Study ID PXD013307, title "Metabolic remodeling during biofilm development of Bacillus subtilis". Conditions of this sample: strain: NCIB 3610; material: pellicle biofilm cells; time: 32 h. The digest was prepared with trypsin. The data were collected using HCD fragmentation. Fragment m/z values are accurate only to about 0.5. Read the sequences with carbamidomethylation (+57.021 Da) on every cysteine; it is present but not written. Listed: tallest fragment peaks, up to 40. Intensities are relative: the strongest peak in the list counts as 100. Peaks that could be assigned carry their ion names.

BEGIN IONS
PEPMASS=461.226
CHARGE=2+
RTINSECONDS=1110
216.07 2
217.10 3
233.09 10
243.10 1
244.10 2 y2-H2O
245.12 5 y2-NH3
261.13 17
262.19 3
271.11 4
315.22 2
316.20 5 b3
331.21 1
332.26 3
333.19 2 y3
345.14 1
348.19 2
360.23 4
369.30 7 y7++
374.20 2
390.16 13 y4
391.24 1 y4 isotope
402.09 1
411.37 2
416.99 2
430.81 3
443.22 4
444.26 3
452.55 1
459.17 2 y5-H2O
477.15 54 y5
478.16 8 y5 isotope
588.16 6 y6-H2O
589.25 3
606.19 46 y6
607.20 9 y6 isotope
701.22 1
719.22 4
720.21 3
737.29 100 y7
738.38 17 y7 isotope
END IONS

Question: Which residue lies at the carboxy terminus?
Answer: Arginine, written R.

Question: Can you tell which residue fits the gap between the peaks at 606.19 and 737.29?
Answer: The observed gap, 131.10, agrees with the residue mass of methionine (M), 131.04.

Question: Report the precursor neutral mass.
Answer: 920.437 Da, i.e. (m/z − 1.00728) × 2.

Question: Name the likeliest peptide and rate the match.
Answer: AIMESGASR [very strong, 99%]

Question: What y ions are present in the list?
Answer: y3, y4, y5, y6 and y7.

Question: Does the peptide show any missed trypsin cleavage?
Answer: None.